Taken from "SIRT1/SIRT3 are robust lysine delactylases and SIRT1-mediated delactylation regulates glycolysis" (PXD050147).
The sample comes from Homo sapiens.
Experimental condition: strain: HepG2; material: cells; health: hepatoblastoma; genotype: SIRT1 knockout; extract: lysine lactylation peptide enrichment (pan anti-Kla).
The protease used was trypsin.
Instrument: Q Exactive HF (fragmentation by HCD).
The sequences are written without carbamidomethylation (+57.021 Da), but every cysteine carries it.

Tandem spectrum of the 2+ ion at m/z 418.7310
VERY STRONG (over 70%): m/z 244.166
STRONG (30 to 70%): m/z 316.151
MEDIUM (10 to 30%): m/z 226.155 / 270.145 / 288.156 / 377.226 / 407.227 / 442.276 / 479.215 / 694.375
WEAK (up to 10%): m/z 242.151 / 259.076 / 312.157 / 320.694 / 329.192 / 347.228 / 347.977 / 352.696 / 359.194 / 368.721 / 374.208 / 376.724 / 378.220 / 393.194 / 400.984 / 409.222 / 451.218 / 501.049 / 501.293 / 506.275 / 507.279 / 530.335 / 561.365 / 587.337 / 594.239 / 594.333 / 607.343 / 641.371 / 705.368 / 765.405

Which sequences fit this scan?
AASK(lac)YPK (prob. 0.90)

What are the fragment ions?
y2 = 244.166, y3 = 407.227, y4 = 607.343, y5 = 694.375, y6 = 765.405, y2-H2O = 226.155, y6-H2O++ = 374.208, ASK(lac) internal = 359.194, SK(lac)Y internal = 451.218

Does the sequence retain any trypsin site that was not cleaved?
None present.

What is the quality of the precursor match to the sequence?
The computed m/z is 418.7293; the error is therefore +4.2 ppm.

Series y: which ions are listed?
y2, y3, y4, y5 and y6.

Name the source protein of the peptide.
Histone-lysine N-methyltransferase SETD5 (SETD5, Q9C0A6), residues 692 to 698.